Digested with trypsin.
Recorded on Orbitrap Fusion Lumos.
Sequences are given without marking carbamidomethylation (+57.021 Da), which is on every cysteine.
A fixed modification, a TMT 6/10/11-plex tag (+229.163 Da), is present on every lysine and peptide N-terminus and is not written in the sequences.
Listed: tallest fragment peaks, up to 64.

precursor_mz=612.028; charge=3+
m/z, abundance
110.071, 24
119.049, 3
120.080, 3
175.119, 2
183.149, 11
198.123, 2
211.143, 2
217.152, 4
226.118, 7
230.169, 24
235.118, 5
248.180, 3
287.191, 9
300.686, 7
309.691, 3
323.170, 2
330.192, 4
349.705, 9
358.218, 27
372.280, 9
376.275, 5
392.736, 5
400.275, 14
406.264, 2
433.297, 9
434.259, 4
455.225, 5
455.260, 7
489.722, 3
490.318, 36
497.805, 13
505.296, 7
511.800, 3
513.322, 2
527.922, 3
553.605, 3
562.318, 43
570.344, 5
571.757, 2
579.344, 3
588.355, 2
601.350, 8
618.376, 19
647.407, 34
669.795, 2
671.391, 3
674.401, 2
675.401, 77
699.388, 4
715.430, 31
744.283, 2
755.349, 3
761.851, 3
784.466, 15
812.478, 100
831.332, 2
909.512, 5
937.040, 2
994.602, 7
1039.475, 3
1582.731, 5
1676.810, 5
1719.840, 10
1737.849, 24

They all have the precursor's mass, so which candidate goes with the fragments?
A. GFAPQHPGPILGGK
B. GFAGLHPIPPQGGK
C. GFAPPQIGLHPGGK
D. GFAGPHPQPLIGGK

GFAGLHPIPPQGGK, candidate B. b and y ions that find a matching peak: 7 for A, 16 for B, 7 for C and 9 for D.

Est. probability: 0.99
Interpreted peaks: 110.071 H immonium, 120.080 F immonium, 183.149 int(PI-CO), 198.123 int(PQ-CO), 211.143 int(PI), 217.152 y2++, 226.118 int(PQ), 230.169 whole tag, 235.118 int(HP), 287.191 b1, 309.691 y4++, 323.170 int(PPQ), 349.705 y5-NH3++, 358.218 y5++, 376.275 y1, 406.264 a2, 433.297 y2, 434.259 b2, 455.260 b7++, 490.318 y3, 505.296 b3, 511.800 b8++, 562.318 b4, 601.350 y4-NH3, 618.376 y4, 647.407 a5, 675.401 b5, 715.430 y5, 909.512 b7